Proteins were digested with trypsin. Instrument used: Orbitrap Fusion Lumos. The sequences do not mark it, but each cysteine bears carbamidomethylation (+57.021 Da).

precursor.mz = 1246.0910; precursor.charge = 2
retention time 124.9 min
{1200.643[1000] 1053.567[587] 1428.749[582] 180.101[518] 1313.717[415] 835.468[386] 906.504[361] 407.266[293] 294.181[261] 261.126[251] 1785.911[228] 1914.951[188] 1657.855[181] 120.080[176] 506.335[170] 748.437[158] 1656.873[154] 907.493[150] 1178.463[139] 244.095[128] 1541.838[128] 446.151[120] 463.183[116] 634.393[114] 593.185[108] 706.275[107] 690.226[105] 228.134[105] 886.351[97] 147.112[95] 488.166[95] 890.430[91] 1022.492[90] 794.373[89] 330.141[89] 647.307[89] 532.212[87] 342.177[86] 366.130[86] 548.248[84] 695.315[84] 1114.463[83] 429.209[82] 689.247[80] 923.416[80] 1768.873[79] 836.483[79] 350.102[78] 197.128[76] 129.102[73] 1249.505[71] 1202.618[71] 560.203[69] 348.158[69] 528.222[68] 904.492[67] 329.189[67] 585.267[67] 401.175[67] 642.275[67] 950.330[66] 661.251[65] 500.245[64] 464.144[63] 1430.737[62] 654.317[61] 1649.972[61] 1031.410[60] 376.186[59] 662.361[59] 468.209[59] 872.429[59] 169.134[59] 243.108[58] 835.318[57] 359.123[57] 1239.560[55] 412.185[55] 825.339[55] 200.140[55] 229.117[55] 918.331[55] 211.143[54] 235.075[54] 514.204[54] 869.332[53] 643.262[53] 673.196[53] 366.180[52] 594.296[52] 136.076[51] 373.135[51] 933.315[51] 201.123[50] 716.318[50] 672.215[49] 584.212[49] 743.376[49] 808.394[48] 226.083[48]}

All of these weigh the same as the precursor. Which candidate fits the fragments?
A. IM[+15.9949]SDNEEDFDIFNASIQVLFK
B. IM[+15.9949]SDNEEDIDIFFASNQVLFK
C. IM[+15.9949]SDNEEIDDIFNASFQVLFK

Answer: B

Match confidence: 0.99
Peak annotations: 120.080 imm. F | 129.102 y1-H2O | 147.112 y1 | 197.128 b2-CH4SO | 200.140 int(QV-CO) | 201.123 int(DI-CO) | 226.083 int(NE-H2O) | 228.134 int(QV) | 229.117 int(DI) | 235.075 int(M[+15.9949]S) | 243.108 int(NQ) | 244.095 int(NE) | 261.126 b2 | 294.181 y2 | 330.141 int(SNQ) | 342.177 int(NQV) | 348.158 b3 | 350.102 int(M[+15.9949]SD) | 359.123 int(DNE) | 366.180 int(FFA) | 373.135 int(NEE) | 376.186 int(DIF) | 401.175 int(ASNQ) | 407.266 y3 | 429.209 int(SNQV) | 446.151 int(SDNE) | 463.183 b4 | 464.144 int(M[+15.9949]SDN) | 488.166 int(DNEE) | 506.335 y4 | 560.203 b5-NH3 | 634.393 y5 | 642.275 b6-CH4SO | 689.247 b6-NH3 | 706.275 b6 | 748.437 y6 | 835.318 b7 | 835.468 y7 | 906.504 y8 | 933.315 b8-NH3 | 950.330 b8 | 1053.567 y9 | 1178.463 b10 | 1200.643 y10 | 1313.717 y11 | 1428.749 y12 | 1541.838 y13 | 1656.873 y14 | 1768.873 y15-NH3 | 1785.911 y15 | 1914.951 y16